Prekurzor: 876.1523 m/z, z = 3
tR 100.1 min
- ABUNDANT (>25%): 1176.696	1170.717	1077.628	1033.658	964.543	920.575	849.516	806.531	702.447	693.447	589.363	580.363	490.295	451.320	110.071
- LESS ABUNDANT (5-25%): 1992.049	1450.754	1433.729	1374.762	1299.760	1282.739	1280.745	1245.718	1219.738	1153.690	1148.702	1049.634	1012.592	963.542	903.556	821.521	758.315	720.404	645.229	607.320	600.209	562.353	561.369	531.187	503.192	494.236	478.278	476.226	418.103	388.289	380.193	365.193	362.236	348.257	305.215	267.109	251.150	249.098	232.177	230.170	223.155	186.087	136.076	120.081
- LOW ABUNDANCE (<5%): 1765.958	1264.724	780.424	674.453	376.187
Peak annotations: 451.320 = y1 +K(+304.21); 580.363 = y2 +E; 693.447 = y3 +L; 806.531 = y4 +L; 920.575 = y5 +N; 1033.658 = y6 +L; 1170.717 = y7 +H; 1299.760 = y8 +E; 1450.754 = y9 +C(+47.98); 362.236 = b1 +(+304.21)-G; 490.295 = b2 +Q; 589.363 = b3 +V; 702.447 = b4 +L; 849.516 = b5 +F; 964.543 = b6 +D; 1077.628 = b7 +L; 1176.696 = b8 +V; 562.353 = y2-H2O; 903.556 = y5-NH3; 1153.690 = y7-NH3; 1282.739 = y8-NH3; 1433.729 = y9-NH3; 561.369 = a3; 674.453 = a4; 821.521 = a5; 1049.634 = a7; 1148.702 = a8; 223.155 = internal-HL-CO; 249.098 = internal-EH-H2O; 251.150 = internal-HL; 267.109 = internal-EH; 365.193 = internal-HLN; 376.187 = internal-LFD; 380.193 = internal-EHL; 418.103 = internal-C(+47.98)EH; 478.278 = internal-HLNL; 494.236 = internal-EHLN; 531.187 = internal-C(+47.98)EHL; 110.071 = imm. H; 120.081 = imm. F; 305.215 = tag ion
ID: (+304.21)-GQVLFDLVC(+47.98)EHLNLLEK(+304.21) (90%)
Modified residues: a TMTpro tag on the N-terminus, trioxidation on C9 and a TMTpro tag on K17
Theoretical neutral mass: 2625.4333 Da
Mass error: +0.7 ppm
Cleavages seen: 16 of 16
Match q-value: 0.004
Source protein: Band 4.1-like protein 1 (Epb41l1, Q9WTP0)
Species: Rattus norvegicus

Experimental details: Organism(s): Rattus norvegicus. Peptides were generated by digestion with trypsin. Instrument: Q Exactive HF.